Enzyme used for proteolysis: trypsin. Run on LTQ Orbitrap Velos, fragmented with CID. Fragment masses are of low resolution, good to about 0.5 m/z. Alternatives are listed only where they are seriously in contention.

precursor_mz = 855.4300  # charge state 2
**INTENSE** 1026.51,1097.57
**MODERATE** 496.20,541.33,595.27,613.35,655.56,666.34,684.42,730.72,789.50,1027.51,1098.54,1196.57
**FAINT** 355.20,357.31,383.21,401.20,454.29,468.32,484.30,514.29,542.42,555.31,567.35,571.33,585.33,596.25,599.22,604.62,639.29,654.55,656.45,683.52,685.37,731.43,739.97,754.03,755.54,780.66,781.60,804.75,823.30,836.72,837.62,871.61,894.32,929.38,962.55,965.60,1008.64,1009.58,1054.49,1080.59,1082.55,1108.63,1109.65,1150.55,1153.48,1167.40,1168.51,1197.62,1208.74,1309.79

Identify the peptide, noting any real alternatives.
{"EGDVIVAPAGSIM[Oxidation]HLAN": "99%"}

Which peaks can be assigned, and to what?
454.29	y4
1026.51	y10
1097.57	y11
1196.57	y12
1309.79	y13
655.56	y13²⁺
401.20	b4
514.29	b5
613.35	b6
684.42	b7
1109.65	b12
789.50	b16²⁺
1009.58	y10-NH3
1080.59	y11-NH3
383.21	b4-H2O
496.20	b5-H2O
595.27	b6-H2O
666.34	b7-H2O
585.33	a6
596.25	b6-H2O+i
685.37	b7+i
1027.51	y10+i
1098.54	y11+i
1197.62	y12+i

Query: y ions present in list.
y4, y10, y11, y12 and y13.

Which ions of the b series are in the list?
b4, b5, b6, b7, b12 and b16.

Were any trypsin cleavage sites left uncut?
No missed cleavages.